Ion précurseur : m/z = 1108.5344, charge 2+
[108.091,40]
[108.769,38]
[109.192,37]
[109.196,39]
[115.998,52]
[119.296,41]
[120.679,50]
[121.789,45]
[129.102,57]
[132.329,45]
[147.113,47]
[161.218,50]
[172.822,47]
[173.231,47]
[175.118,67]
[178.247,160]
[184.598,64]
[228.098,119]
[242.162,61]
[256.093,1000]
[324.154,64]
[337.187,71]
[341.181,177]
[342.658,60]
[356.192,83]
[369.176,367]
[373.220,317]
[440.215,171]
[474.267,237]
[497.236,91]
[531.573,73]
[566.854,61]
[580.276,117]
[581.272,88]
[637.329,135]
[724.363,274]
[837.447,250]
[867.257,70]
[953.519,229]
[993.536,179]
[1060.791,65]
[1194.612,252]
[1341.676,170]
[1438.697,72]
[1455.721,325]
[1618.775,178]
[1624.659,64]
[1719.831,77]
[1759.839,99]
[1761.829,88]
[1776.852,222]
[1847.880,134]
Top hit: (+26)-DNIAGTYNFSNGVLSYTPTR
Posterior probability: 90%
Monoisotopic mass: 2215.0546 Da | Precursor error: -0.1 ppm | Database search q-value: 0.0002 | Neutral mass: 2215.054 Da | Residues the ladder does not order: D1-N2, S10-N11, G12-V13, P18-T19
What each peak is:
| m/z | ion |
|---|---|
| 175.12 | y(1)+ |
| 228.10 | a(2)+ |
| 256.09 | b(2)+ |
| 341.18 | a(3)+ |
| 356.19 | y(3)-NH3+ |
| 369.18 | b(3)+ |
| 373.22 | y(3)+ |
| 440.22 | b(4)+ |
| 474.27 | y(4)+ |
| 497.24 | b(5)+ |
| 580.28 | b(6)-H2O+ |
| 637.33 | y(5)+ |
| 724.36 | y(6)+ |
| 837.45 | y(7)+ |
| 993.54 | y(9)+ |
| 1194.61 | y(11)+ |
| 1341.68 | y(12)+ |
| 1438.70 | y(13)-NH3+ |
| 1455.72 | y(13)+ |
| 1618.78 | y(14)+ |
| 1719.83 | y(15)+ |
| 1759.84 | y(16)-NH3+ |
| 1776.85 | y(16)+ |
| 1847.88 | y(17)+ |

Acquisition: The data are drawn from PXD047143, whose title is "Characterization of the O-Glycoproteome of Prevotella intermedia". Taxonomy: Prevotella intermedia ATCC 25611 = DSM 20706. Sample conditions: strain: ATCC 25611. Protease used: trypsin. The instrument was Orbitrap Fusion Lumos.